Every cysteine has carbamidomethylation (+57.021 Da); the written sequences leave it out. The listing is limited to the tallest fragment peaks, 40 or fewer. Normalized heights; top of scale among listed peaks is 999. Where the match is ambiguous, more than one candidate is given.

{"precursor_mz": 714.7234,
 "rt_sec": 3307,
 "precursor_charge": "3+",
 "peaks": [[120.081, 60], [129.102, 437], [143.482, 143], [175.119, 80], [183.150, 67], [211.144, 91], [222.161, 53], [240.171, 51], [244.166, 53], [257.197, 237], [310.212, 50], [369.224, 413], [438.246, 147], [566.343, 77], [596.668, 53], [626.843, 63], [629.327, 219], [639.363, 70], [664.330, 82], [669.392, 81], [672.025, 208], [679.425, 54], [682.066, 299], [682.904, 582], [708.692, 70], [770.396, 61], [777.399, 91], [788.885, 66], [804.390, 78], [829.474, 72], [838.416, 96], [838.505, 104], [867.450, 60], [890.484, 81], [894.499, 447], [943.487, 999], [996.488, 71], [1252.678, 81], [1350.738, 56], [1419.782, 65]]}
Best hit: KKPLVEEDALEILKS[+79.9663]PPR, probability 99%
Mods: phosphorylation on S15 | Chemical formula: C93H161N24O31P | Theoretical neutral mass: 2141.1497 Da | Intensity explained: 71% | Bonds covered: 8 of 17 | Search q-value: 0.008 | Protein match: Condensin complex subunit capg-1 (capg-1, G5EFJ4) | Taxon: Caenorhabditis elegans | Stretches of unproven order: P3-L4, E6-E11, L13-S15
Peak identities: 129.102 is b2(2+); 175.119 is y1; 183.150 is int PL-CO; 211.144 is int PL; 240.171 is b2-NH3; 257.197 is b2; 310.212 is int PLV; 369.224 is y3; 438.246 is y4-H3PO4; 566.343 is y5-H3PO4; 626.843 is b11(2+); 629.327 is y16(3+); 672.025 is y17(3+); 679.425 is y6-H3PO4; 682.066 is prec-H3PO4(3+); 777.399 is y6; 788.885 is y13(2+); 838.416 is y14(2+); 890.484 is y7; 894.499 is y16-H3PO4(2+); 943.487 is y16(2+); 1252.678 is b11

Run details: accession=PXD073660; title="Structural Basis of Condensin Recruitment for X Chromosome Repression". Sample: Caenorhabditis elegans. Sample conditions: treatment: BS3 cross-linking; dose: 0.5 mM BS3; extract: in-gel trypsin digest of cross-linked bands. The peptides result from digestion with trypsin. The mass spectrometer used for acquisition was Orbitrap Ascend.